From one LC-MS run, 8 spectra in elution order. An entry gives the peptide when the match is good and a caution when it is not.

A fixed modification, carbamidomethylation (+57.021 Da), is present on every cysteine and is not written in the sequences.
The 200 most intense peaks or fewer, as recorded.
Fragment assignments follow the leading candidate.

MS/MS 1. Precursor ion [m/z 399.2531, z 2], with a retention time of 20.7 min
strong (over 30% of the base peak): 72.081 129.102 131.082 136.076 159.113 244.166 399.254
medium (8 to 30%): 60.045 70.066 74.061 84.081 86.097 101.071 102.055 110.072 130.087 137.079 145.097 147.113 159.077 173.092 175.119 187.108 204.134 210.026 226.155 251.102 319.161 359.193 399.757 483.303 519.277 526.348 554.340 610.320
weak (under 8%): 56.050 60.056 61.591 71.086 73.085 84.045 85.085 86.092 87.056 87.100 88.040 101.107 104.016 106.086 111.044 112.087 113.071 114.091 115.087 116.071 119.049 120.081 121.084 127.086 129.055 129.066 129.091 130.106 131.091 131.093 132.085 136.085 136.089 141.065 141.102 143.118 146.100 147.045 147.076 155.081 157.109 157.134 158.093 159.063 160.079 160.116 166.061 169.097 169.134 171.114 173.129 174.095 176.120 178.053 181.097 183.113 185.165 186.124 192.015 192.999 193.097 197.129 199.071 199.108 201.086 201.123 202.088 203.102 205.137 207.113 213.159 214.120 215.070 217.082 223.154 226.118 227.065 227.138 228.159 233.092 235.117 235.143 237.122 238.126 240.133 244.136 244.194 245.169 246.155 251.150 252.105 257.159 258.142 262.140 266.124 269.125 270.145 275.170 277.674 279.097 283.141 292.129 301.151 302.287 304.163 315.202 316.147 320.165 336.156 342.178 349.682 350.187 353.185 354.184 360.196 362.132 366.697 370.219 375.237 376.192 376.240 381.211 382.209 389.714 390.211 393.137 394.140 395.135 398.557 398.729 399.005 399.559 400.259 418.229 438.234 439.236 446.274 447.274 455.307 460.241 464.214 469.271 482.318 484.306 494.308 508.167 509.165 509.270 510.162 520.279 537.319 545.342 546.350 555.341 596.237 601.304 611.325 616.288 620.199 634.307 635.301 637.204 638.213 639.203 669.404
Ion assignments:
- P immonium, 70.066
- V immonium, 72.081
- V immonium 13C, 73.085
- K-NH3 immonium, 84.081
- K-NH3 immonium 13C, 85.085
- L/I immonium, 86.097
- N immonium, 87.056
- L/I immonium 13C, 87.100
- K immonium, 101.107
- R-NH3 immonium, 112.087
- y1-H2O, 129.102
- y1-NH3, 130.087
- y1-H2O 13C, 130.106
- y1-NH3 13C, 131.091
- y1, 147.113
- y2-H2O, 226.155
- y2-NH3, 227.138
- y2, 244.166
- y2 13C, 245.169
- b5++, 277.674
- y3, 315.202
- b3, 370.219
- p++, 399.254
- p++ 13C, 399.757
- p++ 13C2, 400.259
- a4, 455.307
- b4, 483.303
- b4 13C, 484.306
- a5, 526.348
- b5-NH3, 537.319
- b5, 554.340
- b5 13C, 555.341
Suggested sequence: RVNIAPK (very low, 30%)
Observed mass: 796.492 Da

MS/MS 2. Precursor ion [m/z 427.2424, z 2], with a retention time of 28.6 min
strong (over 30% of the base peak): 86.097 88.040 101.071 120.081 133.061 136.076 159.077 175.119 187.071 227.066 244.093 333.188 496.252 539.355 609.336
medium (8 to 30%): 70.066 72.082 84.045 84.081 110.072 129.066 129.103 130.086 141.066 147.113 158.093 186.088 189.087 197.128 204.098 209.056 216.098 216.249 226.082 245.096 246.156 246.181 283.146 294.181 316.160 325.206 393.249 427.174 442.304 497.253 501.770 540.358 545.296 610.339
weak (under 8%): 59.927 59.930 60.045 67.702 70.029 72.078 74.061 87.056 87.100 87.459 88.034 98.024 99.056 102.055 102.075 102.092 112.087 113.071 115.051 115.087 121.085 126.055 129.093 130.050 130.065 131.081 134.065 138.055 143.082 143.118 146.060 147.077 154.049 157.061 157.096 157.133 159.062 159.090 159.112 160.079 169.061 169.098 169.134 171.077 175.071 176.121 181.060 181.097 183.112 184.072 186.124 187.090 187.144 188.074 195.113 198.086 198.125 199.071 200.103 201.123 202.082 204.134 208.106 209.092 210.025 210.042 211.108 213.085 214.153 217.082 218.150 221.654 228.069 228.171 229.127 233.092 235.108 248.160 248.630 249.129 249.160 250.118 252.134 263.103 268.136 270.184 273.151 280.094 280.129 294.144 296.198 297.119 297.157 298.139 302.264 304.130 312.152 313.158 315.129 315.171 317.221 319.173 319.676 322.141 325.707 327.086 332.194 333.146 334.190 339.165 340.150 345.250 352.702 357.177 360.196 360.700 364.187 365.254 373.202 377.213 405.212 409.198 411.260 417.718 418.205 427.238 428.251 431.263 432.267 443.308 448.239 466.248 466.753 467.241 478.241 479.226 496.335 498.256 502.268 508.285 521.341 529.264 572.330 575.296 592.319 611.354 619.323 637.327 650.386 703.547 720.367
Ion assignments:
- P immonium, 70.066
- V immonium, 72.082
- Q-NH3 immonium, 84.045
- K-NH3 immonium, 84.081
- a1, 88.040
- Q immonium, 101.071
- Q immonium 13C, 102.075
- y1-H2O, 129.103
- y1-NH3, 130.086
- y1, 147.113
- a2, 159.077
- a2 13C, 160.079
- b2-H2O, 169.061
- b2, 187.071
- b2 13C, 188.074
- y4++, 221.654
- y2-H2O, 228.171
- y2, 246.181
- y5++, 270.184
- int. PPV, 294.181
- int. PVV, 296.198
- b3-H2O, 297.119
- int. AQP, 297.157
- b3, 315.129
- y3, 345.250
- int. PPVV, 393.249
- y4, 442.304
- y4 13C, 443.308
- y5, 539.355
- y5 13C, 540.358
- y6-NH3, 650.386
Suggested sequence: DAQPPVVK (fairly high, 90%)
Precursor mass error: -0.3 ppm
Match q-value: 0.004
Observed mass: 852.470 Da

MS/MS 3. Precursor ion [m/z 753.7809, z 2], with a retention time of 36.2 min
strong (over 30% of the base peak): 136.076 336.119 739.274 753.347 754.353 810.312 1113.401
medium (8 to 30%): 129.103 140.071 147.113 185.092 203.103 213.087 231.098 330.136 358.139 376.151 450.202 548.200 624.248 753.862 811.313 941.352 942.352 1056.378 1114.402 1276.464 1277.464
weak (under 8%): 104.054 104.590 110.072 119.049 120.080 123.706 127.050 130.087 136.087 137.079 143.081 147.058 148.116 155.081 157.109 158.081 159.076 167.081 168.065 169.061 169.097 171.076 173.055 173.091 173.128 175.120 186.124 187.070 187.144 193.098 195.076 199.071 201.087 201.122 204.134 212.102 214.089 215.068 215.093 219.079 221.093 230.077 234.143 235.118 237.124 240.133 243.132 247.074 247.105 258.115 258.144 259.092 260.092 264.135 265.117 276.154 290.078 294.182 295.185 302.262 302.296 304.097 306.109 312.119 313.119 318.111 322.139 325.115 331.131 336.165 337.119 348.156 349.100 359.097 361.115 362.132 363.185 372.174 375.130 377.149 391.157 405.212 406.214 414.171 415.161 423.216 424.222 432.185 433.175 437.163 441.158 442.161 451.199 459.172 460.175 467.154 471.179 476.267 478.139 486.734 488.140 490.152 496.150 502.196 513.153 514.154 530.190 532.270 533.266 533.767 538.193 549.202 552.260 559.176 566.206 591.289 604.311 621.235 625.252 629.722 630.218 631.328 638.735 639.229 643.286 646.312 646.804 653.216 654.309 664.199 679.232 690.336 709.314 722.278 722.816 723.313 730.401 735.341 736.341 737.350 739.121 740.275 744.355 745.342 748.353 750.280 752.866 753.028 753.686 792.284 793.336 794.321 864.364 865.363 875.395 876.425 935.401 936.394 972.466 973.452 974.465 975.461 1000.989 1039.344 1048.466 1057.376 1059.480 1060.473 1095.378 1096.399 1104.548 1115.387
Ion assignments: no assignments
Suggested sequence: not identified
Observed mass: 1505.547 Da

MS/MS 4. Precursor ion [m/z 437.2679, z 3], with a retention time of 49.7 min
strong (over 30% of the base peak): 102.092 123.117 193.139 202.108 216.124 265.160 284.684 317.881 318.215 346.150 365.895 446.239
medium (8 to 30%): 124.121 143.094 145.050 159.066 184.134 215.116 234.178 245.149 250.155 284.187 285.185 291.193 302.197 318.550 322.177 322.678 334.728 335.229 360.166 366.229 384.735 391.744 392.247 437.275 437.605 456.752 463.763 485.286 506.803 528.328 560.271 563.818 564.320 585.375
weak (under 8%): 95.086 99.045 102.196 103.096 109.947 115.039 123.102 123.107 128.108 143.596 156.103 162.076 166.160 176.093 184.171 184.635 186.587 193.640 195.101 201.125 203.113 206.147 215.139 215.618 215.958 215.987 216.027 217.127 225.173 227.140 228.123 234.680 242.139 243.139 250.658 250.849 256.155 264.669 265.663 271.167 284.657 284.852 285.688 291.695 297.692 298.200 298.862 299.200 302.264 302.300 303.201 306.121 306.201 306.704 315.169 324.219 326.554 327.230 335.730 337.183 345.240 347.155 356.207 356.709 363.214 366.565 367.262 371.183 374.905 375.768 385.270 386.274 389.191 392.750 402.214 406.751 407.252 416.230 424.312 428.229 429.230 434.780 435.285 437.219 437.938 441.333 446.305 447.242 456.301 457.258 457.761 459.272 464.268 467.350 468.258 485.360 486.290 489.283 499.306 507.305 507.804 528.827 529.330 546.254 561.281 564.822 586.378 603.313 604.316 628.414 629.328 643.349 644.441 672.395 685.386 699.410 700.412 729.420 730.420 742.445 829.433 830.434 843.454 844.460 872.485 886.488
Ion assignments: no assignments
Suggested sequence: unidentified
Observed mass: 1308.782 Da

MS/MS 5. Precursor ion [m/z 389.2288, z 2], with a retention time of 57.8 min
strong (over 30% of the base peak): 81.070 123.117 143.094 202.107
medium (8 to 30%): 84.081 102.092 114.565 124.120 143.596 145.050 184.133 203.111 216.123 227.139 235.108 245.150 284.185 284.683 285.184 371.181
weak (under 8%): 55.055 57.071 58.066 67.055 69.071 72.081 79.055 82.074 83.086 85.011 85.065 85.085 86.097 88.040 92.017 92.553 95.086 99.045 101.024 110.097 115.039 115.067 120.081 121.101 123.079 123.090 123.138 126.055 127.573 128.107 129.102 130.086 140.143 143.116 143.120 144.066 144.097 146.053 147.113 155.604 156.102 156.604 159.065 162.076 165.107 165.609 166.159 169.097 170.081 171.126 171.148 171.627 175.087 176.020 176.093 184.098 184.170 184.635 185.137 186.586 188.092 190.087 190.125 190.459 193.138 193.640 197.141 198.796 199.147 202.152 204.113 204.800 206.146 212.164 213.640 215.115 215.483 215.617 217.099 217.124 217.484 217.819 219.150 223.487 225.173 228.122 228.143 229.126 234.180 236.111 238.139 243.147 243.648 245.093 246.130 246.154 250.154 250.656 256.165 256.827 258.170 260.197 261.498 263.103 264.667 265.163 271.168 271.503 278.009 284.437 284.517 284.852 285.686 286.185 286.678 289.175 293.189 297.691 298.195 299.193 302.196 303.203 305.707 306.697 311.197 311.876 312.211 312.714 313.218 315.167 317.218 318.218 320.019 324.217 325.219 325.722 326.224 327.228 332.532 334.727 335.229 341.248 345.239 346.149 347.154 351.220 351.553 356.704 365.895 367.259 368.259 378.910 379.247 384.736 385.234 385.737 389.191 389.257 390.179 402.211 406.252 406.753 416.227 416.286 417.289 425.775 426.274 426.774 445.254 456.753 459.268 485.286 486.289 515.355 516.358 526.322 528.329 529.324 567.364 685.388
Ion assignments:
- V immonium, 72.081
- K-NH3 immonium, 84.081
- K-NH3 immonium 13C, 85.085
- L/I immonium, 86.097
- a1, 88.040
- F immonium, 120.081
- y1-H2O, 129.102
- y1-NH3, 130.086
- y1, 147.113
- a2, 235.108
- a2 13C, 236.111
- b2-H2O, 245.093
- y2, 260.197
- b2, 263.103
- y3, 317.218
- y4, 416.286
- y4 13C, 417.289
- y5, 515.355
- y5 13C, 516.358
Suggested sequence: DFVVGLK (medium, 75%)
Observed mass: 776.443 Da

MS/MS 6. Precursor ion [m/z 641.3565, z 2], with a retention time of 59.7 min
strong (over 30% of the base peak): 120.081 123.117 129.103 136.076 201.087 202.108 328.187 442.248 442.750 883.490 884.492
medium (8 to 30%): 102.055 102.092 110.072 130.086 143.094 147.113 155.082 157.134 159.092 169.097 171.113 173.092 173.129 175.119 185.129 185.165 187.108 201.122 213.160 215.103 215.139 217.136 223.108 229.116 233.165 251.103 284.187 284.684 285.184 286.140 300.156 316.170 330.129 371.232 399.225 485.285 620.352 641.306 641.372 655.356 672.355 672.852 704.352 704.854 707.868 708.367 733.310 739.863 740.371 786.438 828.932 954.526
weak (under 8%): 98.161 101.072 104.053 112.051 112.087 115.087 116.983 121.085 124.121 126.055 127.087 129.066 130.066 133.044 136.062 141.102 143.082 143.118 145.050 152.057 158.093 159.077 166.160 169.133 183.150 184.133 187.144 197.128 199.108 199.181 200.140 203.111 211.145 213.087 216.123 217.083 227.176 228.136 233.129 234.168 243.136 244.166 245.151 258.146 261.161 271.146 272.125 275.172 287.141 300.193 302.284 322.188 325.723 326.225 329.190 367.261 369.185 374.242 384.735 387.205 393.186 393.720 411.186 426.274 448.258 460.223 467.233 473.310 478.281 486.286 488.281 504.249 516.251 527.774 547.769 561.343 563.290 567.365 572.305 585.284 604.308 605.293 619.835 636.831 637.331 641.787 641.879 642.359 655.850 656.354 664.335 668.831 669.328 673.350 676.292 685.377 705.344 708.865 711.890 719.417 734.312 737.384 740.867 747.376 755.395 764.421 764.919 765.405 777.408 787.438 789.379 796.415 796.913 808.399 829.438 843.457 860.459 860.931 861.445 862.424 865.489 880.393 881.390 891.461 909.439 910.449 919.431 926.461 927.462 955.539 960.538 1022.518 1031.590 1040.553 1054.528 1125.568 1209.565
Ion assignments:
- y1-H2O, 129.103
- y1-NH3, 130.086
- y1, 147.113
- a2, 187.108
- b2, 215.103
- int. GGL, 228.136
- int. DVG, 272.125
- int. DIA, 300.156
- a3, 300.193
- b3, 328.187
- b3 13C, 329.190
- a4, 371.232
- y4, 374.242
- y8++, 393.720
- b4, 399.225
- int. PPTD, 411.186
- y9++, 442.248
- y9++ 13C, 442.750
- y5, 473.310
- y7-NH3, 672.355
- y8, 786.438
- y8 13C, 787.438
- y9, 883.490
- y9 13C, 884.492
- y10, 954.526
- b11, 1022.518
Suggested sequence: VDIAPPTDVGGLK (fairly high, 95%)
Precursor mass error: +0.6 ppm
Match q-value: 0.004
Observed mass: 1280.698 Da

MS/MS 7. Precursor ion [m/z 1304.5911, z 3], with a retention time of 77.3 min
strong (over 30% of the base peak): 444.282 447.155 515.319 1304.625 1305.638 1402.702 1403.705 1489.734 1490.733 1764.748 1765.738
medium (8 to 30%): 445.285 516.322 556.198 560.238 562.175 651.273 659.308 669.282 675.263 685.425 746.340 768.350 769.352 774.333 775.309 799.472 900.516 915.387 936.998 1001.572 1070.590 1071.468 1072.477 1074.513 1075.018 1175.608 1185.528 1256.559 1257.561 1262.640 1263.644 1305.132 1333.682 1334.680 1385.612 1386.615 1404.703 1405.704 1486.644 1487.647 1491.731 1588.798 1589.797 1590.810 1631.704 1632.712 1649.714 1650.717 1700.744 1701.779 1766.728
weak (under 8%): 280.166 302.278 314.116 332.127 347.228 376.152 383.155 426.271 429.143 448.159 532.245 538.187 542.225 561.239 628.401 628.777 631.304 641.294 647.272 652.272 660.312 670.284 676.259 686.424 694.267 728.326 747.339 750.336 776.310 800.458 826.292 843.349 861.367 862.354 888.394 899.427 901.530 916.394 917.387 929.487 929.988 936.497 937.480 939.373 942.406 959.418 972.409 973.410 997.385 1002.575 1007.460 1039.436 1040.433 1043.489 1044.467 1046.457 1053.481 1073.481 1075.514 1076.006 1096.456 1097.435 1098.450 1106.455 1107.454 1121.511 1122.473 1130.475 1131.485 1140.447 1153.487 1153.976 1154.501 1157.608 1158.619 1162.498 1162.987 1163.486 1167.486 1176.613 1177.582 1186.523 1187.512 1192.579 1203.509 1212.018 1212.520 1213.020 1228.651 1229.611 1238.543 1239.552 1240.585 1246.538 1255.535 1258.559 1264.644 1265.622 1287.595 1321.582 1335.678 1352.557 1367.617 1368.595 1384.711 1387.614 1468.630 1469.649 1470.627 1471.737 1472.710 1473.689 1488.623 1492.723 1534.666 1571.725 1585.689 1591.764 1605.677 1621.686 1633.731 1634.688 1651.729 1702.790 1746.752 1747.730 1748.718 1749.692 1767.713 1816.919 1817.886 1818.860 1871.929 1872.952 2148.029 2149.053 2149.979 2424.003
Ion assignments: no assignments
Suggested sequence: none found
Observed mass: 3910.751 Da

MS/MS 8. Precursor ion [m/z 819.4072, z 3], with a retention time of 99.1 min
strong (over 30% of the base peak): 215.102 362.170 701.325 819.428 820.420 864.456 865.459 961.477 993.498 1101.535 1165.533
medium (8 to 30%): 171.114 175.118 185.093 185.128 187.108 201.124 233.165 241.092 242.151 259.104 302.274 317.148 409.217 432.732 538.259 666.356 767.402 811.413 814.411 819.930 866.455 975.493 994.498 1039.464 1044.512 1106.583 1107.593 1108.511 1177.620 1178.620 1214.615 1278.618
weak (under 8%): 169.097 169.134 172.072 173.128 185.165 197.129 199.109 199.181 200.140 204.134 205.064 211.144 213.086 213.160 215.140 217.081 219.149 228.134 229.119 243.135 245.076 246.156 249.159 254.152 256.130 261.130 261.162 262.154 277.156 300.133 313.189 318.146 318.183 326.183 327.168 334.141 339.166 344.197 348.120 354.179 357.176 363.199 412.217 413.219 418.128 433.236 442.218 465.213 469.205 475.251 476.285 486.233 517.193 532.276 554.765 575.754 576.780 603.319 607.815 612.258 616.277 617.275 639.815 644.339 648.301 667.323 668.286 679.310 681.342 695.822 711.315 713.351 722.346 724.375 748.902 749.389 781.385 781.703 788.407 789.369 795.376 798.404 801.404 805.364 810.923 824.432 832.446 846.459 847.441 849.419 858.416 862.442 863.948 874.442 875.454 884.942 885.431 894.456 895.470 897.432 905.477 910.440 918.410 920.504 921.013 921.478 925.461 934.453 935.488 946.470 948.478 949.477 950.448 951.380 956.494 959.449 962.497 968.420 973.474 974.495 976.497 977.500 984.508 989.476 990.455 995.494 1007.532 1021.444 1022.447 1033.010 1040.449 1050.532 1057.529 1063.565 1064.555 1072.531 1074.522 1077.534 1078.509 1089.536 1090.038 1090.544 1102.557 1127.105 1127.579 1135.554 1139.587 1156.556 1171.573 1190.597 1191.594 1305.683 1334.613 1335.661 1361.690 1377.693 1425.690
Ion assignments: no assignments
Suggested sequence: no confident match
Observed mass: 2455.200 Da

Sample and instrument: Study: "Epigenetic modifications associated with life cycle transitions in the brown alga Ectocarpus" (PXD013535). The sample under study is from Ectocarpus siliculosus. The proteins underwent trypsin digestion. Instrument: Q Exactive HF-X (fragmentation by HCD).